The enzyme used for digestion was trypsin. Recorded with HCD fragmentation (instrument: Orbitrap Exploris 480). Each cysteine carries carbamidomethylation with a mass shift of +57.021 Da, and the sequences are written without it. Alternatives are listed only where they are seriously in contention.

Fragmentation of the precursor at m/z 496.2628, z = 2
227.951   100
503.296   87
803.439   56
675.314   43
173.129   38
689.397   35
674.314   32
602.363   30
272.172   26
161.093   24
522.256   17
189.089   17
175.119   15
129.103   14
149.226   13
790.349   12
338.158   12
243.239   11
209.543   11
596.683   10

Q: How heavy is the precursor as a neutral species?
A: M = (m/z − 1.00728) × 2 = 990.511 Da.

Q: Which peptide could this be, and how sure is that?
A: TSNSVLQSR (99%)

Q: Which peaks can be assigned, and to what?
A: 161.093 a2+; 175.119 y1+; 189.089 b2+; 503.296 y4+; 602.363 y5+; 689.397 y6+; 803.439 y7+

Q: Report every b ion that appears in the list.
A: b2.

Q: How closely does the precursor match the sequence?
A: A theoretical m/z of 496.2620 puts the error at +1.6 ppm.

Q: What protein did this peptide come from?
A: MKL/myocardin-like protein 2 isoform X1 (Mkl2, A0AAX6PPK2, Heterocephalus glaber), residues 850 to 858.

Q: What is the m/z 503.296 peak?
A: m/z 503.296 is due to y4+, that is, the last 4 residues (LQSR), charge 1+.